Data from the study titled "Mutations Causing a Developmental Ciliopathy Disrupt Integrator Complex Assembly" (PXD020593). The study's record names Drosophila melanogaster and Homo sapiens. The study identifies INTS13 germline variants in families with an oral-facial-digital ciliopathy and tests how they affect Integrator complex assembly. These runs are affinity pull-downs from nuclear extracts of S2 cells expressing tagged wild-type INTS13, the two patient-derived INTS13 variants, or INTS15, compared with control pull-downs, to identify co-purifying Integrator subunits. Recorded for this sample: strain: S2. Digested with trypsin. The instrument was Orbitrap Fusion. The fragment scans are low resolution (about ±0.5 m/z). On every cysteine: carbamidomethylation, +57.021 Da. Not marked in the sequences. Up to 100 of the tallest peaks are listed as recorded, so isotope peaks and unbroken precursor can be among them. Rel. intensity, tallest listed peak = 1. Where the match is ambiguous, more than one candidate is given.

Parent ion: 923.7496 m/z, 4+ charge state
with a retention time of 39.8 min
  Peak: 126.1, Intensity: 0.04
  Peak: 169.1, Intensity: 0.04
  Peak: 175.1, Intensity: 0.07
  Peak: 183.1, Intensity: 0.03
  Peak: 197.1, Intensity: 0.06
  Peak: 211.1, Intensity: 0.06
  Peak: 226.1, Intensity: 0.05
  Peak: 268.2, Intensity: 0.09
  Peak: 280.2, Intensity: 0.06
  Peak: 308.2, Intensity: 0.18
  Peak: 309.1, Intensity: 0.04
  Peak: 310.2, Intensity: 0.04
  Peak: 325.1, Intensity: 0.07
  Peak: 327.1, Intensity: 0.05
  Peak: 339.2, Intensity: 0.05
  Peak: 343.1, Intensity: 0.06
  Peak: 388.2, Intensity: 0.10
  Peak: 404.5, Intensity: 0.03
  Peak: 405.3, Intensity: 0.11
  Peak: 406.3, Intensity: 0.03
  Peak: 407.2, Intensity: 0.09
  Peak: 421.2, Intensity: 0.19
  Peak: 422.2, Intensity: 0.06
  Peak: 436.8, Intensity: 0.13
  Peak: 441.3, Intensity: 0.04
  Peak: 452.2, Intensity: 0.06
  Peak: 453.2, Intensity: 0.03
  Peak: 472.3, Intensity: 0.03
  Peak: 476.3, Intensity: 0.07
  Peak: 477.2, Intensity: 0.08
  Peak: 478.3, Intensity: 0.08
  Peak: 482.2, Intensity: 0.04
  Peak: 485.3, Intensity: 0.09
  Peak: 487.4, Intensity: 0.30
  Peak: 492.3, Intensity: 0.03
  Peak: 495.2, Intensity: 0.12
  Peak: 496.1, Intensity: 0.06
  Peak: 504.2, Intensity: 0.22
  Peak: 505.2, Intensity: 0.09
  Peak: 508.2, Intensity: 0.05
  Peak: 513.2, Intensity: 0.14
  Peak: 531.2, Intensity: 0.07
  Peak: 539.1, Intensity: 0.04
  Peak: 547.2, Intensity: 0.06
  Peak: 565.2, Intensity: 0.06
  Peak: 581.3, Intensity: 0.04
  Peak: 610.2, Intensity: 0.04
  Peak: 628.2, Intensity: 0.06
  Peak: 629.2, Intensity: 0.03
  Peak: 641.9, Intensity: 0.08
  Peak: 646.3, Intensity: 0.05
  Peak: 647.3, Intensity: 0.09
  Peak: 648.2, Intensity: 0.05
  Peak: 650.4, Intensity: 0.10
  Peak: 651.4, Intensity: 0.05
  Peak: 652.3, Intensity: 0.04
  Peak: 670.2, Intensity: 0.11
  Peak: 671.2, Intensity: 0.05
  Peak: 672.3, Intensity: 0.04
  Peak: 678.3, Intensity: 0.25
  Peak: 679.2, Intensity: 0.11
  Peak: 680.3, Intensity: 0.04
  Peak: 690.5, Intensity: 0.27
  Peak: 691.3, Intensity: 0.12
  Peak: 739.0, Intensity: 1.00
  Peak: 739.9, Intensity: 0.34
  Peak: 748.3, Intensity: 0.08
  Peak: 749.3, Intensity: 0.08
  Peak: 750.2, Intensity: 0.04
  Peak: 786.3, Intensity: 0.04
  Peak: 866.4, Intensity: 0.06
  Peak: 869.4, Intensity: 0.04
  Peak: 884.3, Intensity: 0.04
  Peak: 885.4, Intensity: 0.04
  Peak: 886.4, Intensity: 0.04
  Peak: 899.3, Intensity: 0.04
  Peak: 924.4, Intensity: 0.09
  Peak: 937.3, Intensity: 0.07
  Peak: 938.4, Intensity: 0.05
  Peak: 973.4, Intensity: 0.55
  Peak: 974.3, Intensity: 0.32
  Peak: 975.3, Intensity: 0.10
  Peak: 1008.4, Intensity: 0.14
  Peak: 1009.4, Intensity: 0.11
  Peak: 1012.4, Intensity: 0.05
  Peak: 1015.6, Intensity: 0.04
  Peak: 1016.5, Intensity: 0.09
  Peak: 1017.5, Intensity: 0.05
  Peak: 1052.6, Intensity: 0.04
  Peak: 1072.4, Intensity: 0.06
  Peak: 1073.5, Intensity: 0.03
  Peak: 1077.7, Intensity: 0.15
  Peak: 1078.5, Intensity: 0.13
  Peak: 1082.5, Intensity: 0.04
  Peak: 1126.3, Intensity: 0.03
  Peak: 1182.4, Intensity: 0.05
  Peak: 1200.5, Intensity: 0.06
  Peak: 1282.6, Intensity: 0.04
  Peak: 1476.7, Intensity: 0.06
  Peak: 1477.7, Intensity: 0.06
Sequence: STPSSAPPTCTLPVAAPPILSGLPPPLVPQTPFIDR
Confidence: fairly high
Next best: -
Modifications: only the fixed ones; Calculated mass: 3690.9695 Da; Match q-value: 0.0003; Order not fixed by the main ion series: S1-A6, P8-L12, P13-A16, P17-L23, P26-V28, P29-Q30, P32-D35
Ions assigned: 175.1 y1 | 268.2 b3-H2O | 487.4 y8²⁺ | 513.2 b6-H2O | 531.2 b6 | 628.2 b7 | 647.3 y5 | 648.2 y5 iso1 | 690.5 y12²⁺ | 739.0 y13²⁺ | 748.3 y6 | 973.4 y8 | 974.3 y8 iso1 | 1077.7 y20²⁺ | 1200.5 b12 | 1282.6 y11 | 1476.7 y13 | 1477.7 y13 iso1